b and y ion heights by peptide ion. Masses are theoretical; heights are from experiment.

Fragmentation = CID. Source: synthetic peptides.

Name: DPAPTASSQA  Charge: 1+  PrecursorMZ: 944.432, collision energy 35
482.2245;400 = b5,
553.2617;1999 = b6,
640.2937;2199 = b7,
661.3151;9999 = y7,
727.3257;2300 = b8,
732.3522;2400 = y8,
829.4050;700 = y9,
855.3843;6601 = b9

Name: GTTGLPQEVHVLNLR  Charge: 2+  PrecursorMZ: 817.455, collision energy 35
402.2459;700 = y3,
430.2296;400 = b5,
515.3300;1400 = y4,
554.3171;200 = y9^2,
602.8435;7597 = y10^2,
614.3984;1000 = y5,
659.3855;300 = y11^2,
687.8962;900 = y12^2,
738.4201;900 = y13^2,
751.4573;3000 = y6,
784.3835;200 = b8,
850.5258;1200 = y7,
883.4520;300 = b9,
979.5684;1000 = y8,
1020.5109;600 = b10,
1107.6270;400 = y9,
1119.5793;1300 = b11,
1204.6797;9999 = y10,
1232.6633;600 = b12,
1346.7063;200 = b13,
1374.7852;100 = y12,
1459.7904;300 = b14

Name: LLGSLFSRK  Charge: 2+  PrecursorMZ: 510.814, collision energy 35
227.1754;1800 = b2,
269.1608;100 = y4^2,
284.1969;500 = b3,
303.2139;300 = y2,
325.7029;500 = y5^2,
369.2189;600 = y6^2,
371.2289;800 = b4,
390.2459;1400 = y3,
397.7296;9999 = y7^2,
437.7609;100 = b8^2,
454.2716;5898 = y8^2,
484.3130;700 = b5,
537.3143;4399 = y4,
650.3984;2099 = y5,
737.4304;1100 = y6,
794.4519;9799 = y7,
874.5145;700 = b8,
907.5359;300 = y8

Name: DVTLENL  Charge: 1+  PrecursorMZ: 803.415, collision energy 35
316.1503;816 = b3,
375.1874;1837 = y3,
429.2344;3674 = b4,
488.2715;1837 = y4,
558.2770;9999 = b5,
589.3192;6327 = y5,
672.3199;7548 = b6,
688.3876;612 = y6

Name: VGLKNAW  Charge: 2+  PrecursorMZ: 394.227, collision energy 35
157.0972;2106 = b2,
205.0972;6313 = y1,
270.1812;526 = b3,
276.1343;526 = y2,
316.1818;1053 = y5^2,
512.3191;1053 = b5,
518.2722;2632 = y4,
583.3562;9999 = b6,
631.3562;5790 = y5,
688.3777;6840 = y6

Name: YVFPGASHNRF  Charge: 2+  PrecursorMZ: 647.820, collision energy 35
263.1390;1600 = b2,
322.1874;300 = y2,
330.6642;100 = y5^2,
366.1828;600 = y6^2,
394.6935;500 = y7^2,
410.2074;700 = b3,
430.2085;300 = b8^2,
436.2303;500 = y3,
443.2199;6298 = y8^2,
487.2299;200 = b9^2,
507.2602;1100 = b4,
516.7542;9999 = y9^2,
564.2817;2199 = b5,
565.2805;3899 = b10^2,
566.2883;300 = y10^2,
573.2892;2400 = y4,
635.3188;800 = b6,
660.3212;800 = y5,
722.3508;300 = b7,
731.3583;400 = y6,
788.3798;1000 = y7,
859.4097;400 = b8,
885.4326;5497 = y8,
973.4526;200 = b9,
1032.5010;800 = y9,
1129.5537;200 = b10

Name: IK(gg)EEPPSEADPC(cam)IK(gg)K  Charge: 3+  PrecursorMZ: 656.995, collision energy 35
243.1396;200 = b3^2,
356.2292;1200 = b2,
380.2127;9999 = y5^2,
389.2507;900 = y2,
404.7136;300 = b6^2,
437.7262;1100 = y6^2,
448.2296;400 = b7^2,
473.2448;800 = y7^2,
485.2718;500 = b3,
502.3347;700 = y3,
512.7509;1800 = b8^2,
537.7661;300 = y8^2,
548.2695;1899 = b9^2,
605.7830;3200 = b10^2,
614.3144;3798 = b4,
629.8085;900 = y10^2,
662.3654;600 = y4,
678.3348;3601 = y11^2,
711.3672;1000 = b5,
734.3246;600 = b12^2,
742.8561;400 = y12^2,
759.4182;9799 = y5,
790.8667;600 = b13^2,
807.3774;1800 = y13^2,
808.4199;400 = b6,
874.4451;2900 = y6,
895.4520;800 = b7,
911.9356;3000 = b14^2,
928.4464;400 = y14^2,
945.4822;1500 = y7,
1024.4945;700 = b8,
1074.5248;300 = y8,
1095.5317;500 = b9,
1161.5569;400 = y9,
1210.5586;2300 = b10

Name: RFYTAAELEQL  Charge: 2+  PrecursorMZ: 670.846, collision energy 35
260.1605;2099 = y2,
304.1768;200 = b2,
355.6847;100 = b6^2,
389.2031;1300 = y3,
420.2060;600 = b7^2,
467.2401;1500 = b3,
476.7480;3401 = b8^2,
502.2871;2500 = y4,
541.2693;9501 = b9^2,
568.2878;1000 = b4,
605.2986;6098 = b10^2,
631.3297;2300 = y5,
639.3250;2600 = b5,
702.3668;1000 = y6,
710.3621;5000 = b6,
773.4039;600 = y7,
839.4046;9999 = b7,
874.4517;800 = y8,
952.4887;9101 = b8,
1037.5150;200 = y9,
1081.5312;7900 = b9,
1209.5898;700 = b10

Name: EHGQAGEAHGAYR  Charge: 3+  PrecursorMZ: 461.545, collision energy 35
175.1190;581 = y1,
226.5981;349 = b4^2,
267.1088;1047 = b2,
290.6273;116 = b6^2,
302.1535;1395 = y5^2,
324.1302;233 = b3,
337.6721;2790 = y6^2,
338.1823;233 = y2,
390.6672;581 = b8^2,
402.1934;581 = y7^2,
409.2194;581 = y3,
430.7041;3022 = y8^2,
452.1888;2673 = b4,
466.2408;2325 = y4,
487.7074;233 = b10^2,
523.2260;349 = b5,
530.2520;1047 = y10^2,
558.7627;9999 = y11^2,
580.2474;349 = b6,
603.2997;581 = y5,
604.7576;930 = b12^2,
627.2921;698 = y12^2,
674.3369;465 = y6,
709.2900;349 = b7,
780.3271;349 = b8

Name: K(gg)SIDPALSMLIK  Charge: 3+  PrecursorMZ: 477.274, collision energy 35
147.1128;600 = y1,
165.5922;100 = b2^2,
187.1441;300 = y3^2,
252.6644;200 = y4^2,
260.1969;900 = y2,
279.6477;300 = b4^2,
296.1804;300 = y5^2,
328.1741;3401 = b5^2,
330.1772;300 = b2,
352.7224;5800 = y6^2,
363.6927;9999 = b6^2,
373.2809;1100 = y3,
388.2409;300 = y7^2,
420.2347;7597 = b7^2,
436.7673;2900 = y8^2,
443.2613;600 = b3,
463.7507;2099 = b8^2,
494.2808;200 = y9^2,
504.3214;1800 = y4,
529.2710;800 = b9^2,
550.8228;400 = y10^2,
558.2882;3100 = b4,
585.8130;3300 = b10^2,
591.3535;8998 = y5,
594.3389;5400 = y11^2,
642.3550;4199 = b11^2,
655.3409;2500 = b5,
704.4375;9501 = y6,
726.3781;6000 = b6,
775.4746;300 = y7,
839.4622;300 = b7,
872.5274;100 = y8

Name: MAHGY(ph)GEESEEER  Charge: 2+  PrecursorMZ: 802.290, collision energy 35
304.1616;300 = y2,
340.1438;800 = b3,
397.1653;100 = b4,
433.2041;300 = y3,
562.2467;200 = y4,
604.2112;100 = y9^2,
632.7219;100 = y10^2,
640.1949;600 = b5,
649.2787;800 = y5,
697.2164;300 = b6,
701.2513;9999 = y11^2,
736.7699;900 = y12^2,
778.3214;800 = y6,
826.2590;200 = b7,
907.3640;200 = y7,
955.3016;500 = b8,
964.3854;1200 = y8,
1171.3762;100 = b10,
1207.4150;700 = y9,
1264.4365;3100 = y10,
1300.4188;400 = b11,
1401.4955;200 = y11,
1429.4614;200 = b12

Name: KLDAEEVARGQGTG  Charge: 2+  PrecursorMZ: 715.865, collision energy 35
234.1084;147 = y3,
242.1863;735 = b2,
323.6670;147 = y7^2,
357.2133;3235 = b3,
362.1670;294 = y4,
373.2012;294 = y8^2,
393.2056;147 = b7^2,
419.1885;735 = y5,
428.2504;882 = b4,
428.7242;1030 = b8^2,
502.2438;294 = y10^2,
506.7747;1177 = b9^2,
535.2855;735 = b10^2,
557.2930;2646 = b5,
575.2896;4707 = y6,
599.3148;8236 = b11^2,
627.8255;2646 = b12^2,
646.3267;7353 = y7,
651.8179;2206 = y13^2,
678.3493;6030 = b13^2,
686.3356;2942 = b6,
745.3951;6913 = y8,
785.4039;3235 = b7,
856.4411;3235 = b8,
874.4377;9115 = y9,
1003.4803;5146 = y10,
1012.5422;3823 = b9,
1069.5636;1765 = b10,
1074.5175;9853 = y11,
1189.5443;9999 = y12,
1197.6222;735 = b11,
1254.6437;294 = b12,
1302.6284;5146 = y13

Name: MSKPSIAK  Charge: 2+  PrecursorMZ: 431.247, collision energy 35
147.1128;900 = y1,
218.1499;700 = y2,
219.0798;900 = b2,
258.1630;100 = y5^2,
322.6754;2600 = b6^2,
331.2340;300 = y3,
347.1747;600 = b3,
358.1940;500 = b7^2,
365.7265;2600 = y7^2,
418.2660;1000 = y4,
444.2275;200 = b4,
515.3188;9999 = y5,
531.2595;700 = b5,
643.4138;3300 = y6,
644.3436;1500 = b6,
715.3807;1500 = b7,
730.4457;4599 = y7